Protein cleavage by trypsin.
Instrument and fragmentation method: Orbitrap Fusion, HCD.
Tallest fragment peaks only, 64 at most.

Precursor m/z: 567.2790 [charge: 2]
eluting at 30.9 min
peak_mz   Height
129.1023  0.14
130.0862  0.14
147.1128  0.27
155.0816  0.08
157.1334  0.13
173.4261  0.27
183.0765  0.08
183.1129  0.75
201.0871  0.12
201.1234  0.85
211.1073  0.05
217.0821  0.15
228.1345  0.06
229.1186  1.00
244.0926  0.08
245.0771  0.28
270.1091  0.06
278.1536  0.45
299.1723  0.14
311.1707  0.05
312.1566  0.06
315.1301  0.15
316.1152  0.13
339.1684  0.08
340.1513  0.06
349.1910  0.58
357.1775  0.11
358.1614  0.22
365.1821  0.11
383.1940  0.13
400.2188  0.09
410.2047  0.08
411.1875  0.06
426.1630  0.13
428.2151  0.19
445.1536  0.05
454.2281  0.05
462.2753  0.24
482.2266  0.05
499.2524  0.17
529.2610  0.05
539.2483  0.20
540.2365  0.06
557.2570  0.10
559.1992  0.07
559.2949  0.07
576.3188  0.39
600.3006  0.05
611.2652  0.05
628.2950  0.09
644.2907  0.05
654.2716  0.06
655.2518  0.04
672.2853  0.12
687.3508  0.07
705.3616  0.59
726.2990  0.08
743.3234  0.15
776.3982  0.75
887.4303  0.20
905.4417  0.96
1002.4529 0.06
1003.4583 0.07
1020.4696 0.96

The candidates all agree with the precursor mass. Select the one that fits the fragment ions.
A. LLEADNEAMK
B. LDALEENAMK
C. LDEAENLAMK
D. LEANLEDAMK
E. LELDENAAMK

C, LDEAENLAMK.

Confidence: 0.99
Explained peaks: 147.11 y1 | 278.15 y2 | 349.19 y3 | 462.28 y4 | 576.32 y5 | 705.36 y6 | 776.40 y7 | 905.44 y8 | 1020.47 y9 | 229.12 b2 | 358.16 b3 | 672.29 b6 | 129.10 y1-H2O | 130.09 y1-NH3 | 559.29 y5-NH3 | 687.35 y6-H2O | 887.43 y8-H2O | 1002.45 y9-H2O | 211.11 b2-H2O | 340.15 b3-H2O | 411.19 b4-H2O | 540.24 b5-H2O | 654.27 b6-H2O | 655.25 b6-NH3 | 201.12 a2 | 644.29 a6 | 183.08 int. EA-H2O | 201.09 int. EA | 217.08 int. DE-CO | 228.13 int. NL | 244.09 int. EN | 245.08 int. DE | 299.17 int. NLA | 315.13 int. AEN | 316.12 int. DEA | 339.17 int. ENL-H2O | 357.18 int. ENL | 428.22 int. AENL | 1003.46 y9-H2O M+1